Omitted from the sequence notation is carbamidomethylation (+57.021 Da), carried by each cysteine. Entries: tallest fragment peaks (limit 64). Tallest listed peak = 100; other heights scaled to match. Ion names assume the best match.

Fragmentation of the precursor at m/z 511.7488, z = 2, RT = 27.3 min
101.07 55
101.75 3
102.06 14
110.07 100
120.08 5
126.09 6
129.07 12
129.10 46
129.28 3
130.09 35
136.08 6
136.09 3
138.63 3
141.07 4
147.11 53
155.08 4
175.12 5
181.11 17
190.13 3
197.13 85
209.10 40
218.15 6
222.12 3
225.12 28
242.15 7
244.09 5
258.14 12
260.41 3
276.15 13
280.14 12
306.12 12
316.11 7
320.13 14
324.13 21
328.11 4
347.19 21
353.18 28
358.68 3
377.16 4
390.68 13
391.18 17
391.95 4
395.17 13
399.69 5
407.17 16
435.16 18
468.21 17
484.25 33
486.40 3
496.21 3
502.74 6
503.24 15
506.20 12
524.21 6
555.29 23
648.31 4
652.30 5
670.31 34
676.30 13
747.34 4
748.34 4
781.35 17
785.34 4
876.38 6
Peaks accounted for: {"y1+ +K": 147.11, "y2+ +E": 276.15, "y3+ +A": 347.19, "y4+ +H": 484.25, "y5+ +A": 555.29, "y6+ +D": 670.31, "y7++ +Q": 399.69, "b2+ +(pyro)-QL": 225.12, "b3+ +Q": 353.18, "b4+ +D": 468.21, "b6+ +AH": 676.30, "b7+ +A": 747.34, "b8+ +E": 876.38, "y1-H2O+": 129.10, "y1-NH3+": 130.09, "y2-H2O+": 258.14, "y6-H2O+": 652.30, "y7-NH3+": 781.35, "y7-H2O++": 390.68, "y7-NH3++": 391.18, "a2+": 197.13, "a6+": 648.31, "parent-H2O++": 502.74, "parent-NH3++": 503.24, "int(AH-CO)": 181.11, "int(AH)": 209.10, "int(LQ)": 242.15, "int(QD)": 244.09, "int(AHA)": 280.14, "int(DAH)": 324.13, "int(DAHA)": 395.17, "immonium Q": 101.07, "immonium E": 102.06, "immonium H": 110.07}
Suggested sequence: (pyro)-QLQDAHAEK 99%
Modified residues: cyclisation to pyroglutamate on the N-terminus; Theoretical neutral mass: 1021.4829 Da; Mass error: +0.2 ppm; Backbone bonds with an ion: 7 of 8; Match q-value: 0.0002; Measured neutral mass: 1021.483 Da; Order not fixed by the main ion series: Q1-L2

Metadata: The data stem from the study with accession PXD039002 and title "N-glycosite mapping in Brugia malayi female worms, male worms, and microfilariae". The biological source of the sample is Brugia malayi. Enzyme used for proteolysis: trypsin. These are HCD spectra acquired on Q Exactive.